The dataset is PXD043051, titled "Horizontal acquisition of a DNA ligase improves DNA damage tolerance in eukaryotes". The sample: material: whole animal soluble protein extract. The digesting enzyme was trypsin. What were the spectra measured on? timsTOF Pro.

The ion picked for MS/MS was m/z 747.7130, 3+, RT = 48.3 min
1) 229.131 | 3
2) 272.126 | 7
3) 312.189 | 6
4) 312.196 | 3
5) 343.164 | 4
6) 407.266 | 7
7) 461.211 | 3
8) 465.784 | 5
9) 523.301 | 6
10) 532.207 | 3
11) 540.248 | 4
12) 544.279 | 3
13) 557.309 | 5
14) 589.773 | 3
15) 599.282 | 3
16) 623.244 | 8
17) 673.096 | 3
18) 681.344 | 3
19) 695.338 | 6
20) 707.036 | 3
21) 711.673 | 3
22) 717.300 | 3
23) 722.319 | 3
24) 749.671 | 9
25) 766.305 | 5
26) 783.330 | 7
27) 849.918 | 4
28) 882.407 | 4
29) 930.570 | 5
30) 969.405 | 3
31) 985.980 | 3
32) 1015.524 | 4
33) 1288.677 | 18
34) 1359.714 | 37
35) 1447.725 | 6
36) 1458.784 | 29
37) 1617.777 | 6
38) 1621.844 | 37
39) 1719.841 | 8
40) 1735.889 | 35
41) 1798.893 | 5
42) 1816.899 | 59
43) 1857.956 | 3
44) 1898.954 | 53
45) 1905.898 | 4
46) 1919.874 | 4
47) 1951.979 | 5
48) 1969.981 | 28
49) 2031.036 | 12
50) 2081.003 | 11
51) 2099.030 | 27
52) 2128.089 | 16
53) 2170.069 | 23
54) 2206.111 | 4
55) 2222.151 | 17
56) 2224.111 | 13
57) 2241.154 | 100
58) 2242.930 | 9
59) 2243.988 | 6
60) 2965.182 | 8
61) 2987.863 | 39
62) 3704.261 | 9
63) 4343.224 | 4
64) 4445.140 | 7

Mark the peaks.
[(930.570, "y9"), (465.784, "y9(2+)"), (523.301, "y10(2+)"), (1288.677, "y13"), (1359.714, "y14"), (1458.784, "y15"), (1621.844, "y16"), (1735.889, "y17"), (1898.954, "y18"), (1969.981, "y19"), (2099.030, "y20"), (2170.069, "y21"), (272.126, "b3"), (343.164, "b4"), (783.330, "b7"), (882.407, "b8"), (1951.979, "y19-18"), (2081.003, "y20-18"), (766.305, "b7-17"), (540.248, "YNYV internal")]

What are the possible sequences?
#1 AAEAYNYVAGGEDGKGLVETVK 0.99